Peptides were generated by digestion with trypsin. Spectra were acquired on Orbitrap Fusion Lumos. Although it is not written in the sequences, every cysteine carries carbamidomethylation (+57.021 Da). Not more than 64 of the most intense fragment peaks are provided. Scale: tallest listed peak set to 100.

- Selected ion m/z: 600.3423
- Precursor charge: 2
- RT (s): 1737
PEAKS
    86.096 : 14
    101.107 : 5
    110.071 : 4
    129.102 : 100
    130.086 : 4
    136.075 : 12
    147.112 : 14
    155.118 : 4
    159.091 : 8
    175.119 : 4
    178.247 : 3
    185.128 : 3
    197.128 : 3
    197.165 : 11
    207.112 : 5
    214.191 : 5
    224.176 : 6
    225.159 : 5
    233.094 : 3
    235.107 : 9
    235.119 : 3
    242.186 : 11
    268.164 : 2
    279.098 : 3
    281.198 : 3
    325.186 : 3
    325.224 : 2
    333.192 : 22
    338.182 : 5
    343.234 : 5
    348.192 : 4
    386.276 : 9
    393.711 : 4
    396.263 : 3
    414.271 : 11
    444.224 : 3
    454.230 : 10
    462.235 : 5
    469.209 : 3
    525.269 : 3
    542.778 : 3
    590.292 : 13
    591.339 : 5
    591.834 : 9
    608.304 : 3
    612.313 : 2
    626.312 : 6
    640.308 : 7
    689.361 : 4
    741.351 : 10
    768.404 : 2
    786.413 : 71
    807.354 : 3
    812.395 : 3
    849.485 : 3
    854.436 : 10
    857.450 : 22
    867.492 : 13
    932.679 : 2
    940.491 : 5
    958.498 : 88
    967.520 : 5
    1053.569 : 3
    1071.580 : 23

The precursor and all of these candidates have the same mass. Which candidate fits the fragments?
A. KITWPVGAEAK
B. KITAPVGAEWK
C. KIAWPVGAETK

Option B.

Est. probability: 99%
Annotated peaks: 86.096 immonium L/I, 101.107 a1, 129.102 y1-H2O, 130.086 y1-NH3, 147.112 y1, 159.091 immonium W, 197.128 int(PV), 214.191 a2, 224.176 b2-H2O, 225.159 b2-NH3, 242.186 b2, 268.164 int(APV), 325.186 int(APVG), 325.224 b3-H2O, 333.192 y2, 343.234 b3, 386.276 a4, 393.711 y7++, 396.263 b4-H2O, 414.271 b4, 444.224 y3-H2O, 454.230 int(PVGAE), 462.235 y3, 590.292 y5, 591.339 p-H2O++, 591.834 p-NH3++, 640.308 int(PVGAEW), 689.361 y6, 768.404 y7-H2O, 786.413 y7, 849.485 b9-H2O, 857.450 y8, 867.492 b9, 940.491 y9-H2O, 958.498 y9, 1053.569 b10, 1071.580 y10